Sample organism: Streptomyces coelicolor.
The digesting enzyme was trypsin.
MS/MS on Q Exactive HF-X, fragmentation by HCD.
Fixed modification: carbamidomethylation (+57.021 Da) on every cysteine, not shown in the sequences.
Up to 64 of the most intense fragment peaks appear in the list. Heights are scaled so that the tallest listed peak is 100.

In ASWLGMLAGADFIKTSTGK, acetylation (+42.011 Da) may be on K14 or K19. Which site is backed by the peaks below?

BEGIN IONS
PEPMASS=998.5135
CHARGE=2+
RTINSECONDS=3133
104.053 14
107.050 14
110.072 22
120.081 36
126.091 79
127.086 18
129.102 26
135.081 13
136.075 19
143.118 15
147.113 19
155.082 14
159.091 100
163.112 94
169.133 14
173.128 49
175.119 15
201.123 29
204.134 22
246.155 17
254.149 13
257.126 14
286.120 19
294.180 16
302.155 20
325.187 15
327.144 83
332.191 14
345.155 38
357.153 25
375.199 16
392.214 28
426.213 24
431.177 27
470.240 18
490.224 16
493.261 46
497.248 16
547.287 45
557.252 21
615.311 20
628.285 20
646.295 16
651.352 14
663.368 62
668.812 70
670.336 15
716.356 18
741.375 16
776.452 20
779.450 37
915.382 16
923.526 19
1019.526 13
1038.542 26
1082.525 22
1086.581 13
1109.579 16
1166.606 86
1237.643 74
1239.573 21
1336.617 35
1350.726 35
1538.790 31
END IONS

The modified residue is K14: ASWLGMLAGADFIK(ac)TSTGK. With the modification on K14 there is a fit to y2 at 204.134, y4 at 392.214 and y5 at 493.261; with it on K19 there is not.

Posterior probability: 99%
Ions assigned: 104.053 is imm. M, 120.081 is imm. F, 126.091 is imm. K(ac)-NH3, 129.102 is y1-H2O, 143.118 is imm. K(ac), 147.113 is y1, 159.091 is imm. W, 204.134 is y2, 302.155 is int(LGM), 327.144 is b3-H2O, 345.155 is b3, 392.214 is y4, 493.261 is y5, 497.248 is b5-H2O, 628.285 is b6-H2O, 646.295 is b6, 663.368 is y6, 776.452 is y7, 923.526 is y8, 1038.542 is y9, 1109.579 is y10, 1166.606 is y11, 1237.643 is y12, 1350.726 is y13, 1538.790 is y15